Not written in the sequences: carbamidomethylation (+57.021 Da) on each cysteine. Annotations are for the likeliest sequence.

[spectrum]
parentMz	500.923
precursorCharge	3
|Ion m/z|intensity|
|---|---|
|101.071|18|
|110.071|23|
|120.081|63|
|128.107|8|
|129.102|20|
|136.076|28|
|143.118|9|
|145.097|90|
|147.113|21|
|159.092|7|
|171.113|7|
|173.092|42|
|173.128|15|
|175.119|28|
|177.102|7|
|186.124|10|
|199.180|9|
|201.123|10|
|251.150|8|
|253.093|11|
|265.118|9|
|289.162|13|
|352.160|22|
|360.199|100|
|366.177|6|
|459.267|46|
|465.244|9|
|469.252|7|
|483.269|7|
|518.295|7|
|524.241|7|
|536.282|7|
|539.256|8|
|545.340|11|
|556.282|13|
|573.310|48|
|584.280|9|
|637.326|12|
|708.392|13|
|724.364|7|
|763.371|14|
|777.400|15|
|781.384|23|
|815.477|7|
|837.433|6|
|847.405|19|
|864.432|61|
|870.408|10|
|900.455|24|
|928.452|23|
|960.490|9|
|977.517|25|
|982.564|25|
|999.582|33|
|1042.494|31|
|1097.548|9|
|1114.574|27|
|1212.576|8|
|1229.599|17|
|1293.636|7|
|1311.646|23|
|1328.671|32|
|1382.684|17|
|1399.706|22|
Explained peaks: 360.20 = y3, 145.10 = a2, 120.08 = imm(F), 864.43 = y8, 573.31 = y5, 459.27 = y4, 173.09 = b2, 1328.67 = y12, 1042.49 = b10, 175.12 = y1, 1114.57 = y10, 977.52 = y9, 900.46 = a9, 1311.65 = y12-NH3, 928.45 = b9, 110.07 = imm(H), 781.38 = b8, 1399.71 = y13, 352.16 = int(VDH), 847.41 = y8-NH3, 1229.60 = y11, 1382.68 = y13-NH3, 173.13 = int(LS-CO), 777.40 = y7, 763.37 = b8-H2O, 289.16 = y2, 556.28 = y5-NH3, 637.33 = b6, 253.09 = int(DH), 201.12 = int(LS), 1097.55 = y10-NH3, 143.12 = int(AV-CO), 465.24 = int(VDHL), 960.49 = y9-NH3, 1212.58 = y11-NH3, 251.15 = int(HL), 724.36 = b7, 524.24 = b5, 171.11 = int(AV), 366.18 = int(DHL)
Top candidate: TAVDHLSGFNVANR (99%)
Mods: none
Molecular formula: C64H101N21O21
Bond coverage: 13 of 13
From protein: Splicing factor 3B subunit 6-like protein (LOC104217821, A0A1U7VNC5)
Residues: 72-85
Measured neutral mass: 1499.747 Da
Stretches of unproven order: none

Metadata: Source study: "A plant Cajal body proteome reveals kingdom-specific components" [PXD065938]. The origin of the sample is Nicotiana benthamiana. Conditions of this sample: material: leaf nuclear fractions and isolated Cajal bodies; extract: fluorescence-activated sorted nuclei and particles, crosslink reversed; method: label-free, Orbitrap Exploris 480, top20 HCD; pooled peak list. The protein sample was treated with trypsin for digestion. Processing: isotope clusters collapsed and converted to charge 1; other peaks left as measured.